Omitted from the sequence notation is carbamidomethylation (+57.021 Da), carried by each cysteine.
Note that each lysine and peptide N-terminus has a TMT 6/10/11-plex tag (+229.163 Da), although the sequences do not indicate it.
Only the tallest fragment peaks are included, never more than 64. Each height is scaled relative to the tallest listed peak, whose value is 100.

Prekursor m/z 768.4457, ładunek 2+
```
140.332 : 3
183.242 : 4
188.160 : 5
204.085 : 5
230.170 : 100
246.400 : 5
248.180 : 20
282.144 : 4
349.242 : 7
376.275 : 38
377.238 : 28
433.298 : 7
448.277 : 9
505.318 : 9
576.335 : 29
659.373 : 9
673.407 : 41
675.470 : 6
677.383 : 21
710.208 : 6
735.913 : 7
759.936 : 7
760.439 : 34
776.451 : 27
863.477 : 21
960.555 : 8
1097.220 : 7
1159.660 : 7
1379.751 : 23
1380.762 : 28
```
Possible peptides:
1) FAQTVSPAEK - high
Modifications: only the fixed ones; Elemental formula: C64[13C]8H116N14[15N]2O20; Precursor mass error: +0.5 ppm; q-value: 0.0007; Protein match: Fascin (FSCN1, Q16658); Protein positions: 122-131; Precursor neutral mass: 1534.877 Da; Specificity: one end was not made by the enzyme; Residues the ladder does not order: P7-A8
Ions assigned: 230.170 intact tag | 349.242 a_1 | 376.275 y_1 | 377.238 b_1 | 448.277 b_2 | 505.318 y_2 | 576.335 b_3 | 659.373 b_4-H2O | 673.407 y_4 | 677.383 b_4 | 759.936 parent-NH3++ | 760.439 y_5 | 776.451 b_5 | 863.477 b_6 | 960.555 y_7 | 1159.660 y_9

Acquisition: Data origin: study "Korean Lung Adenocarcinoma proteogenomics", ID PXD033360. This one is from Homo sapiens. The sample was digested using trypsin. Note that the data were acquired on Q Exactive with HCD fragmentation.